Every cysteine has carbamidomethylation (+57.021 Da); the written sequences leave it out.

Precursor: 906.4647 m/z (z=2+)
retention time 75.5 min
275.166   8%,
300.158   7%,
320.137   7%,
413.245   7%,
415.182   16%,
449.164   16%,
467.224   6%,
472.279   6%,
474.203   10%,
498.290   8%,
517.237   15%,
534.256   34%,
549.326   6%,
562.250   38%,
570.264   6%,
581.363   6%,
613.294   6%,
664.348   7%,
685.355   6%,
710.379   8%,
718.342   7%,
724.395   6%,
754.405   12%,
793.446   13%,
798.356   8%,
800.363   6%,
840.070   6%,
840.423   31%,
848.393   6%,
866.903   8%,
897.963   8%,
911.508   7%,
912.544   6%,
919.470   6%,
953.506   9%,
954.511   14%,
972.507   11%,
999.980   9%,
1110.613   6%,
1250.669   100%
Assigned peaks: 840.423 is y(8); 953.506 is y(9) +L; 1250.669 is y(12) +PSI; 449.164 is b(4); 562.250 is b(5) +L; 972.507 is b(9); 664.348 is y(6)-H2O; 954.511 is b(9)-H2O; 534.256 is a(5); 897.963 is precursor-NH3++; 300.158 is int(GEL); 415.182 is int(DGEL); 498.290 is int(PSILS)
Peptide call: FDGELPSILSALEVQGH
Estimated confidence: 85%
Mods: none; Molecular formula: C81H126N20O27; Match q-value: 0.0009; Species: Chlamydomonas reinhardtii; Neutral mass: 1810.915 Da; Peptide ends: one end was not made by the enzyme; Residues the ladder does not order: F1-E4, P6-I8, S10-H17

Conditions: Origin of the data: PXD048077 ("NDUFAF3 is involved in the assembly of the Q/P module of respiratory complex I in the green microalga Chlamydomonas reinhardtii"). The sample analysed here came from Chlamydomonas reinhardtii. Proteolysis: trypsin. Source instrument: Q Exactive.